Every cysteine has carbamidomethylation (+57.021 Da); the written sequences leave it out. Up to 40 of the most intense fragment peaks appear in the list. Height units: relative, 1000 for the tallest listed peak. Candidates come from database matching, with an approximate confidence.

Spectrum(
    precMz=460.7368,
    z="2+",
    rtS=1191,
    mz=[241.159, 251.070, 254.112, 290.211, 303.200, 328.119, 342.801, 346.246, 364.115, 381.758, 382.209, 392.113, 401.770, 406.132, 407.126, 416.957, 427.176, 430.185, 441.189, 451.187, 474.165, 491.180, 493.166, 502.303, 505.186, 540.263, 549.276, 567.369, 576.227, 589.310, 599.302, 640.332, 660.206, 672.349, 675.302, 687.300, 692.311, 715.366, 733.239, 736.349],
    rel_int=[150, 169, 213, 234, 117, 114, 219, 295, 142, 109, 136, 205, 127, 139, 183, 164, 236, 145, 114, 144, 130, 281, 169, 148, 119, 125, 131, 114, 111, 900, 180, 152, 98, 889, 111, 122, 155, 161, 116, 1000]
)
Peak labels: 392.113 internal-M[+15.9949]DE, 491.180 internal-M[+15.9949]DEV, 576.227 b5, 589.310 y5, 675.302 b6, 736.349 y6
Putative peptide: ALM[+15.9949]DEVVK, probability 95%
Modified residues: oxidation on M3 | Elemental formula: C39H69N9O14S | Theoretical neutral mass: 919.4685 Da | Error: -10.2 ppm | Cleavages seen: 4 of 7 | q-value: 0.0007 | Precursor neutral mass: 919.459 Da | Residues the ladder does not order: A1-L2, D4-E5, V7-K8

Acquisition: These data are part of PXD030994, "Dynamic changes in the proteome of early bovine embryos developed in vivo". Sample organism: Bos taurus. Sample conditions: strain: Holstein (donor dams); material: pooled embryos; setting: developed in vivo; time: 8-12 cell stage. The proteins had been digested by trypsin. Spectra were acquired on timsTOF Pro.